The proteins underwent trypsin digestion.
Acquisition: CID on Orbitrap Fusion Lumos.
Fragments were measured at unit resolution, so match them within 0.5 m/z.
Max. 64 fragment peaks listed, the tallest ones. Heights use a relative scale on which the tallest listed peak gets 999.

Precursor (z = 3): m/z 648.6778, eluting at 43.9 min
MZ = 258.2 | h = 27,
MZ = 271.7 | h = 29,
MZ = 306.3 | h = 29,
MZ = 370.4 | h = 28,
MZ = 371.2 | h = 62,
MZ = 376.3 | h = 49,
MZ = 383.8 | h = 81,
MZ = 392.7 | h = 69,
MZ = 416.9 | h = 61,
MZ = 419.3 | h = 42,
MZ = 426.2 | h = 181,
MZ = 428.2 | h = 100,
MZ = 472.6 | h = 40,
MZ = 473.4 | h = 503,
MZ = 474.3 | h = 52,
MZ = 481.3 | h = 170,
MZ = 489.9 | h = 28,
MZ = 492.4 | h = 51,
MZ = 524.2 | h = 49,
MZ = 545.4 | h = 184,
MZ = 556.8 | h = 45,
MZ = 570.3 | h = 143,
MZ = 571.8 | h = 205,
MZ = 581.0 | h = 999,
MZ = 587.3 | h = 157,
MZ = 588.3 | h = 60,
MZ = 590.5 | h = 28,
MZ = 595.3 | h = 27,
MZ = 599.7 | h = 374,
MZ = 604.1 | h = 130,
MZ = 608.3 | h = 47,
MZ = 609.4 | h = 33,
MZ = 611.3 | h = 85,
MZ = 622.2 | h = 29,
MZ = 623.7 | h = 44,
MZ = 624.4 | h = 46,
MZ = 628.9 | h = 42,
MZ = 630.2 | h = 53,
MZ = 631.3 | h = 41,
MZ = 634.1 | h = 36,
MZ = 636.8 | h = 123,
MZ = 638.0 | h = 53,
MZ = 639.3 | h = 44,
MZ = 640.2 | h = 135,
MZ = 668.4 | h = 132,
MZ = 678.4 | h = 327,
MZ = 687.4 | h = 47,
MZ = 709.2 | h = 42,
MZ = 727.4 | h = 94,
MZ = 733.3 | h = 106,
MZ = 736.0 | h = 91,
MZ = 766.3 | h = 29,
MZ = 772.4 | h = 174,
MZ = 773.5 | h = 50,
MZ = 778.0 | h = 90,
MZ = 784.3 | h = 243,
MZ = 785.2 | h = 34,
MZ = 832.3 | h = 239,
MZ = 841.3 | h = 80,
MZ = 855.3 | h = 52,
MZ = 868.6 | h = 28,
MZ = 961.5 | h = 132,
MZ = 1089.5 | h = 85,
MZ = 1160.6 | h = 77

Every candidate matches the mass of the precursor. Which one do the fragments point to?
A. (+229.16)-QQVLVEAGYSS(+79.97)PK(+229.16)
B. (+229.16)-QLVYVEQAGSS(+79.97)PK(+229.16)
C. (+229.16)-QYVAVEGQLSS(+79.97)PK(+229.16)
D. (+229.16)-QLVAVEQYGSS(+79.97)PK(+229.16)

Option B.

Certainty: very strong
Peak annotations: y1 376.3 | y2 473.4 | y3 640.2 | y4 727.4 | y5 784.3 | y5++ 392.7 | y6 855.3 | y6++ 428.2 | y7++ 492.4 | y8++ 556.8 | b3 570.3 | b4 733.3 | b5 832.3 | b6 961.5 | b6++ 481.3 | b7 1089.5 | b7++ 545.4 | b8 1160.6 | b8++ 581.0 | y3-H2O 622.2 | y3-H3PO4++ 271.7 | y4-H2O 709.2 | y5-H2O 766.3 | b8-H2O++ 571.8 | b11-H3PO4++ 687.4 | b12-H3PO4++ 736.0 | y2 isotope 474.3 | y5 isotope 785.2